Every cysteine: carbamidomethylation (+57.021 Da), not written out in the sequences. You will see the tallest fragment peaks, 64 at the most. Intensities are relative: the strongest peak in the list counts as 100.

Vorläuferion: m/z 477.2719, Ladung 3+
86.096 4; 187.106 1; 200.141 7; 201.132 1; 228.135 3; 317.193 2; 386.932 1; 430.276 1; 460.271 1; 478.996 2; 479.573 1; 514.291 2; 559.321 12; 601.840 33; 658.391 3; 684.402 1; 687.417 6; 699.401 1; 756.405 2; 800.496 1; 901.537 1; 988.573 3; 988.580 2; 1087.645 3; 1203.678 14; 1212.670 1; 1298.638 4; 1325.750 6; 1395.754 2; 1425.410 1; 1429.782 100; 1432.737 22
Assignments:
317.193 y3
430.276 y4
559.321 y5
687.417 y6
800.496 y7
901.537 y8
988.580 y9
1087.645 y10
601.840 y11++
658.391 y12++
228.135 b2
200.141 a2
86.096 immonium L/I
Sequence: NLDVSTLKELAAR, probability 0.99
Modifications: none; Mass error: +0.2 ppm; Matched intensity: 32%; Taxon: Pseudomonas fluorescens; Order not shown by the fragments: A11-R13

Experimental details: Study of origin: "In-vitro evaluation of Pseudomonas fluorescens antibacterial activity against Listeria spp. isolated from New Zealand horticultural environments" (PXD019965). The sample was prepared from Pseudomonas fluorescens. Sample details: material: cells; medium: BHI broth; time: 24 h growth; extract: whole-cell lysate, tryptic digest. Protease used: trypsin. The peptides were measured on TripleTOF 6600.